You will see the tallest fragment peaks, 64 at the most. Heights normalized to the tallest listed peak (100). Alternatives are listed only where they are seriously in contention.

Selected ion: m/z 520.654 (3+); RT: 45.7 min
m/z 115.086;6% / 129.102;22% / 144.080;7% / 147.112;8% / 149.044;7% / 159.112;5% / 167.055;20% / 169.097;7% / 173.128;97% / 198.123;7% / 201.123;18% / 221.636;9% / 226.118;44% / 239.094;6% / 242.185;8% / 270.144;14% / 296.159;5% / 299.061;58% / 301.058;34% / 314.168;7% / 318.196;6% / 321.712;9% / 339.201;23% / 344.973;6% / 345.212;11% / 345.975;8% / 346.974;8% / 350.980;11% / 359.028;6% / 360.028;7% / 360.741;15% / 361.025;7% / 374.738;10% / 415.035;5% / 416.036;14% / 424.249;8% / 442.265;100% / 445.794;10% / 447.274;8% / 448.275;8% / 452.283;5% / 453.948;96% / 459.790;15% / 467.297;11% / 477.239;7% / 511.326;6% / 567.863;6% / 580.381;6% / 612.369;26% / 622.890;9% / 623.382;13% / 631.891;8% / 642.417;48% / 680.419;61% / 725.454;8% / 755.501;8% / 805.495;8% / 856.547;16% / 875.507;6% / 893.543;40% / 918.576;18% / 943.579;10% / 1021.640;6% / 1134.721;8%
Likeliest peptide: SLPQLKPALGLPPTK 99%
Modified residues: none; Formula: C73H126N18O19; Theoretical neutral mass: 1558.9447 Da; Intensity explained: 60%; Backbone bonds with an ion: 10 of 14; Source protein: Amelotin (AMTN, Q6UX39); Position in protein: 16-30; Protein's organism: Homo sapiens; Order not fixed by the main ion series: S1-L2, P7-A8, G10-L11, P13-T14
Ions assigned:
m/z 129.102: y1-H2O
m/z 147.112: y1
m/z 169.097: int(PA)
m/z 173.128: a2
m/z 198.123: int(PQ-CO)
m/z 201.123: b2
m/z 221.636: y4 2+
m/z 226.118: int(PQ)
m/z 242.185: int(LK)
m/z 296.159: int(PPT)
m/z 339.201: int(LPQ)
m/z 345.212: y3
m/z 442.265: y4
m/z 447.274: y9 2+
m/z 452.283: int(LPQL)
m/z 453.948: y13 3+
m/z 467.297: int(PQLK)
m/z 511.326: y10 2+
m/z 567.863: y11 2+
m/z 612.369: y6
m/z 622.890: y12-H2O 2+
m/z 623.382: y12-NH3 2+
m/z 631.891: y12 2+
m/z 680.419: y13 2+
m/z 725.454: y7
m/z 893.543: y9
m/z 1021.640: y10
m/z 1134.721: y11

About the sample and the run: Species of origin: Homo sapiens. Cleavage enzyme: trypsin. Ion dissociation was performed by HCD.